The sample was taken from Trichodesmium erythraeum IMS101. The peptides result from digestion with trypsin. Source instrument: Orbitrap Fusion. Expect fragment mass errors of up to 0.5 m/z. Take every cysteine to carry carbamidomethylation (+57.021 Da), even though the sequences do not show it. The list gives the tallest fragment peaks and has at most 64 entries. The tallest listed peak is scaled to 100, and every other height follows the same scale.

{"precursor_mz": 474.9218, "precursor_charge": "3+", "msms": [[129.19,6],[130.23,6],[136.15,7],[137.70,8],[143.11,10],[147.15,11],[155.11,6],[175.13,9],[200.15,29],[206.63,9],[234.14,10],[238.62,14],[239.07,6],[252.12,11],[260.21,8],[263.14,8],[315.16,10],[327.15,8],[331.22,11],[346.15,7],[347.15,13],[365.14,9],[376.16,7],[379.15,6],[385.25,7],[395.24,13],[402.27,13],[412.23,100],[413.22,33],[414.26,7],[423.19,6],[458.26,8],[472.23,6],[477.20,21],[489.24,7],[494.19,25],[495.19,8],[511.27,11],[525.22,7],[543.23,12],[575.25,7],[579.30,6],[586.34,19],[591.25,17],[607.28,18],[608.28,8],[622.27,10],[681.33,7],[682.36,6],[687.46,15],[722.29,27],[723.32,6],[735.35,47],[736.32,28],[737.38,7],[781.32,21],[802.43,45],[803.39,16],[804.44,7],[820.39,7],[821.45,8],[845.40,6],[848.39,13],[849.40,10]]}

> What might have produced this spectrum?
  HNIEIAGLVPGM[+15.9949]R, 99%

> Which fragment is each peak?
175.13 is y1, 234.14 is b2-18, 238.62 is y4^2 or b4-18^2, 252.12 is b2, 347.15 is b3-18, 365.14 is b3, 379.15 is y3, 458.26 is y4-18, 477.20 is b4-17, 494.19 is b4, 495.19 is b4 M+1, 575.25 is y5, 579.30 is a5, 586.34 is y11^2, 607.28 is b5, 608.28 is b5 M+1, 735.35 is b7, 736.32 is b7 M+1, 848.39 is b8